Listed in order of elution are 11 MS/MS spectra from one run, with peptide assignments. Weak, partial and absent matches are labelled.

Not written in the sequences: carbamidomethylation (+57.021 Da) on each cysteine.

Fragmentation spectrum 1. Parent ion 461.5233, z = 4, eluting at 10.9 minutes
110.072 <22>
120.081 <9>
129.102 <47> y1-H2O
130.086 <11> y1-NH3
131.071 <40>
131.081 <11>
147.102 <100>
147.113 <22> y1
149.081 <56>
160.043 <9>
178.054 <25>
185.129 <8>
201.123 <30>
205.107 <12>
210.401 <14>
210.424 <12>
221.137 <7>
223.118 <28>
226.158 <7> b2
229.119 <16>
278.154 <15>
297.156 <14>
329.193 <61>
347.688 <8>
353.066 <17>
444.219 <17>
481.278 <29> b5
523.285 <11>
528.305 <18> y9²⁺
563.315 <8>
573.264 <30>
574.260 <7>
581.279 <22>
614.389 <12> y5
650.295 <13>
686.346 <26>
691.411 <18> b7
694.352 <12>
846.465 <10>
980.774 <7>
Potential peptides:
#1 KPPTGPLPPSKEPLKEK, probability 0.90

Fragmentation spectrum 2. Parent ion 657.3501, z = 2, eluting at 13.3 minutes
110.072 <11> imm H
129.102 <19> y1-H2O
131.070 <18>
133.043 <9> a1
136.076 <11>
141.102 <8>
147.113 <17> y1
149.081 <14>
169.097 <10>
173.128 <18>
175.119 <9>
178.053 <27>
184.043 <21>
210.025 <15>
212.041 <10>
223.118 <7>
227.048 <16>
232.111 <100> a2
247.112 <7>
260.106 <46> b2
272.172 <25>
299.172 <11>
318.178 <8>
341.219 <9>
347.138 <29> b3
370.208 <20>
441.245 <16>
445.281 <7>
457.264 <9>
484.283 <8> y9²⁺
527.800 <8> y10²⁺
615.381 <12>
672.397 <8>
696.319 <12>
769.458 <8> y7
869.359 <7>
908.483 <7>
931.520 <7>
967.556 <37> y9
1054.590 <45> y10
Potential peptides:
#1 CVSPTGTHTLLK, probability 0.90

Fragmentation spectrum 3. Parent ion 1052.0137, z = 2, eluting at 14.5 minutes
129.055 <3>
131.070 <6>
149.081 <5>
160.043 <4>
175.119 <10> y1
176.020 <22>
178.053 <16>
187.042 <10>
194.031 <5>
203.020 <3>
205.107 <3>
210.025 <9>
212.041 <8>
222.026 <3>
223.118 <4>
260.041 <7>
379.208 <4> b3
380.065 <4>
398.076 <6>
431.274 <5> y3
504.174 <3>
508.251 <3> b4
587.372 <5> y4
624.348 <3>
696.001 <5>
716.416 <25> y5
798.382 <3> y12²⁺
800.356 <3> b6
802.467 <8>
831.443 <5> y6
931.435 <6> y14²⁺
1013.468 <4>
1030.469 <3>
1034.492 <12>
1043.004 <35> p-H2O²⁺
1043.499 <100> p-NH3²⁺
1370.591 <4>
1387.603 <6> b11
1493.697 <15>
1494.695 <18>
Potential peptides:
#1 QLHEYETELEDERKQR, probability 0.99

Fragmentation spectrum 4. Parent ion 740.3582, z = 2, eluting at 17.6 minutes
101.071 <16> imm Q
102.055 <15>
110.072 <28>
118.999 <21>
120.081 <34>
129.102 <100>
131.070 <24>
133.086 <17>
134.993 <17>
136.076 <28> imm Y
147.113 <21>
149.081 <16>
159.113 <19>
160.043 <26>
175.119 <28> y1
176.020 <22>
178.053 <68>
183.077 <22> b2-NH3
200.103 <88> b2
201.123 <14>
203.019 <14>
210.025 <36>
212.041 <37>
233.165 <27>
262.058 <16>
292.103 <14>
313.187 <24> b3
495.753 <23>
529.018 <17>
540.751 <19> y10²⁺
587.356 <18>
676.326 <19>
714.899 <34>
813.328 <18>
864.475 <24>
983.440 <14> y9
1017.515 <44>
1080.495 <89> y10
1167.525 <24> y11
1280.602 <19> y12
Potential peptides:
#1 AQLSPGLYDDSSAR, probability 0.90

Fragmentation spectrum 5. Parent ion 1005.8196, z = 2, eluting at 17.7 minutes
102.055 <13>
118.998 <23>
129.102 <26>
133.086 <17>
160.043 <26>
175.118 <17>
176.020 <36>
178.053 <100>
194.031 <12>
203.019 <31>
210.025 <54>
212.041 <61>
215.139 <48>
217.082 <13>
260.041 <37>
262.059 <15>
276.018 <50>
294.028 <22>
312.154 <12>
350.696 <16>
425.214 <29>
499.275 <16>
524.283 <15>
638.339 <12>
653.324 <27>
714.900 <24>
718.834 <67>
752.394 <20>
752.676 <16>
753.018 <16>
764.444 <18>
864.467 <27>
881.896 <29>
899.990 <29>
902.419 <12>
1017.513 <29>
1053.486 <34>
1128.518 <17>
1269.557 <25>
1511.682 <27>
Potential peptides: unknown

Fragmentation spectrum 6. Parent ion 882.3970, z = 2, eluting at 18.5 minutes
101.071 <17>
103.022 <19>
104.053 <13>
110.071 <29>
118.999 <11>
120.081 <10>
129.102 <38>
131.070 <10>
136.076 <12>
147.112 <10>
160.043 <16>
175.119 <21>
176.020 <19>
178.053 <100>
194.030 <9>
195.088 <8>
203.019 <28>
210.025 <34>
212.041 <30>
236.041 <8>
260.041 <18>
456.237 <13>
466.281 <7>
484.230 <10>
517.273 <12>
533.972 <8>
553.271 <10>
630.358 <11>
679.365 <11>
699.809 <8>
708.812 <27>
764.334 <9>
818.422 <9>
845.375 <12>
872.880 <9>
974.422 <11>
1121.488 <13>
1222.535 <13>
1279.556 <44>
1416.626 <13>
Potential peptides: no peptide assigned
Some peaks fit a peptide that may have been co-isolated: FAQHGTFEYEYSQR, charge 2, m/z 881.89; its peaks: y1 175.119, b4 484.230, y4 553.271, y6 845.375, y7 974.422, y8 1121.488, y9 1222.535, y10 1279.556, y11 1416.626

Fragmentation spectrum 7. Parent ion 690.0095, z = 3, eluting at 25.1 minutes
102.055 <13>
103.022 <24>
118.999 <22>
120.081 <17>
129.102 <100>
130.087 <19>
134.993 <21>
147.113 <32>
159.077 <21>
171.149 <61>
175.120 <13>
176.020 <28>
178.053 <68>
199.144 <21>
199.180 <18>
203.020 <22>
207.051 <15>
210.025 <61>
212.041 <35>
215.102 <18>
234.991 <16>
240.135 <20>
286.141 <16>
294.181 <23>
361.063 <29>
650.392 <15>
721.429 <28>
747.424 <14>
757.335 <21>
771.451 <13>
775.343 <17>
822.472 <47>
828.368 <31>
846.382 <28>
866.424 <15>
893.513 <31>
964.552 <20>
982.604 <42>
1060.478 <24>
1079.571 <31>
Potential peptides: none found

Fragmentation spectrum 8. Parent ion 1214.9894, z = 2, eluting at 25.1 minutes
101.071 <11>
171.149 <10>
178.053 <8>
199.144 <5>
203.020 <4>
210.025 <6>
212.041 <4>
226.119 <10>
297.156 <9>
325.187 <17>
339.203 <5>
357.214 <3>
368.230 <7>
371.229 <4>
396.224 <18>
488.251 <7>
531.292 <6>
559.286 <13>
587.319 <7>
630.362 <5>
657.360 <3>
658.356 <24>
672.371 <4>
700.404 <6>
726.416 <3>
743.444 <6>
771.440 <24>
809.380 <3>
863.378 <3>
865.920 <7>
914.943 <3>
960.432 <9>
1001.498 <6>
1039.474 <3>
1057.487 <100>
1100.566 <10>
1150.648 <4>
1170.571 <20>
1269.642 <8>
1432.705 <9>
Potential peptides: no peptide assigned

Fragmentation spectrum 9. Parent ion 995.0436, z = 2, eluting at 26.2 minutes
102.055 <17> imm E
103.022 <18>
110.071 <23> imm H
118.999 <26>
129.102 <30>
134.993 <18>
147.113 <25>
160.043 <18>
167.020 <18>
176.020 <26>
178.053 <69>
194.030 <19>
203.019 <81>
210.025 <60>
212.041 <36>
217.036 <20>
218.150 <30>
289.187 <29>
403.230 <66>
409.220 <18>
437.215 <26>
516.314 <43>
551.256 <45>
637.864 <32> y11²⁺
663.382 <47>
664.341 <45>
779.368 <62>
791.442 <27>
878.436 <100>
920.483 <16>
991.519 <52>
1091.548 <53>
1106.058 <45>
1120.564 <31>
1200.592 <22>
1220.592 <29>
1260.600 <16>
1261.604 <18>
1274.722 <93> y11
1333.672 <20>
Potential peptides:
#1 TSASGPLTPPAHLQLLETR, probability 0.60

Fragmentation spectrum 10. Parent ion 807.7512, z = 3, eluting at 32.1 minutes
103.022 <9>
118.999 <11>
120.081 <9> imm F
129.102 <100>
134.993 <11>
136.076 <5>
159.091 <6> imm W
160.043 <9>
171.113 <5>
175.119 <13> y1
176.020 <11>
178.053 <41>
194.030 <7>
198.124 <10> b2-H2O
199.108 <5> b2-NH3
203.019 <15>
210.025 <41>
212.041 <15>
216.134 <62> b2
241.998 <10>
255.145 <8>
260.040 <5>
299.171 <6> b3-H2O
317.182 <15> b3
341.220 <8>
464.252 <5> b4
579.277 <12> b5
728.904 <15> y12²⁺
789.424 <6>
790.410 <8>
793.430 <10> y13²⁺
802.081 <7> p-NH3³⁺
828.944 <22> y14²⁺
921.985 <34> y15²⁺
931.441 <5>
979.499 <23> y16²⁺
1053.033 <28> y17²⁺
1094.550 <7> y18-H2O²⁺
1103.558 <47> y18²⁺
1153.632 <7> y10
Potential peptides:
#1 SKTFDWAEFRPIQQALAQER, probability 0.90

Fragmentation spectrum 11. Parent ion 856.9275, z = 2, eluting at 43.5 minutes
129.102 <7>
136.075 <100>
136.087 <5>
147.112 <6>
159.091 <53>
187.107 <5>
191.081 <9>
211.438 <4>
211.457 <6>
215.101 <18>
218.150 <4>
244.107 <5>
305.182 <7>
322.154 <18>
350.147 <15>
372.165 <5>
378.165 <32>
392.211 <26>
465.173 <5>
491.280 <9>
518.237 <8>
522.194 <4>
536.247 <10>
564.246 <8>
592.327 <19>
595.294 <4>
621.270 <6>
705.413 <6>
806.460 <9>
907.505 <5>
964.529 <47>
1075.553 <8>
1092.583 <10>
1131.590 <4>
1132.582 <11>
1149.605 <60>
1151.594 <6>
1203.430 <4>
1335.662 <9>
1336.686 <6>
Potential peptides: unidentified

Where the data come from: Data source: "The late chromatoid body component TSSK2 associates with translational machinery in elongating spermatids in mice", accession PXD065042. The biological material was derived from Mus musculus. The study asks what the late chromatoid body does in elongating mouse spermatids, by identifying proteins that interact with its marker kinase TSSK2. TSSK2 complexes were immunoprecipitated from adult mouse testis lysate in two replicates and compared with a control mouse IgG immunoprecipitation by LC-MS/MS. Proteolysis was carried out with trypsin. Setup: Q Exactive HF, HCD.